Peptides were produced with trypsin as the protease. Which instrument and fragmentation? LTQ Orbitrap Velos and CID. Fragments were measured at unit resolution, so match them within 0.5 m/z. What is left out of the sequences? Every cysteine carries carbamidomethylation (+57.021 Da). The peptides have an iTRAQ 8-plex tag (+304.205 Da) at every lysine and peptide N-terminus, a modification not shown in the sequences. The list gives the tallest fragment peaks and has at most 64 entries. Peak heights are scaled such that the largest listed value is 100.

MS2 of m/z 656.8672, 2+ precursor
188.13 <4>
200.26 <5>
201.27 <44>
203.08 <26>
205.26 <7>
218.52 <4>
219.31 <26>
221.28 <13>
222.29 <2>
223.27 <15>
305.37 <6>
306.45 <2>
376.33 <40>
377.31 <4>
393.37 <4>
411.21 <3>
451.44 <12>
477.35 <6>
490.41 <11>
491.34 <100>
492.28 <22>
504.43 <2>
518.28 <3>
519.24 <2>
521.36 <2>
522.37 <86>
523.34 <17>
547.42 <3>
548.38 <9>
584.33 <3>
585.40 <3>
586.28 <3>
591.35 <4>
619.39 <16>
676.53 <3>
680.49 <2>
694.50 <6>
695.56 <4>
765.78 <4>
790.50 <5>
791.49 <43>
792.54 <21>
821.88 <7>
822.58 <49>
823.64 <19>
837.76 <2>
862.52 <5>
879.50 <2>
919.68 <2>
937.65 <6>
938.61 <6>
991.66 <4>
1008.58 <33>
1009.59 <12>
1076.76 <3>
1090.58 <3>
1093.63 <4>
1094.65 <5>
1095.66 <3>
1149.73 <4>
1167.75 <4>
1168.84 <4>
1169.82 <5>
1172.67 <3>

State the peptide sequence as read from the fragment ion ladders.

Precursor at m/z 656.8672 and 2+, hence neutral mass 1311.720 Da.

y ladder (C-terminus first), start = water + proton (19.018):
y1 451.44: +432.42 = K(+304.21)
y2 522.37: +70.93 = A
y4 694.50: +172.13 = possibly A + T, or D + G
y 822.58: +128.08 = possibly Q, or A + G
y 937.65: +115.07 = D
Final y -> MH+: 375.08 = A with the terminal +304.21

b ladder from the N-terminus, baseline proton = 1.007:
b1 376.33: +375.32 = A with the terminal +304.21
b2 491.34: +115.01 = D
b3 548.38: +57.04 = G
b4 619.39: +71.01 = A
b6 791.49: +172.10 = possibly A + T, or D + G
b7 862.52: +71.03 = A
Gap from the last b ion to MH+ - H2O: 432.20 = K(+304.21)

The steps fix ADGA[gap 172.10]AK, where a mass stands for residues that they leave open.

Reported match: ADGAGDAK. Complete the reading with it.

172.10: GD, 172.048 by calculation
Peptide mass: 1311.724 Da (calculated).

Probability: 0.99
Annotated peaks:
b1	376.33
b1 iso1	377.31
y1	451.44
b2	491.34
b2 iso1	492.28
y2-H2O	504.43
y2	522.37
y2 iso1	523.34
b3	548.38
b4	619.39
y4	694.50
b6	791.49
b6 iso1	792.54
y6	822.58
y6 iso1	823.64
b7	862.52
y7	937.65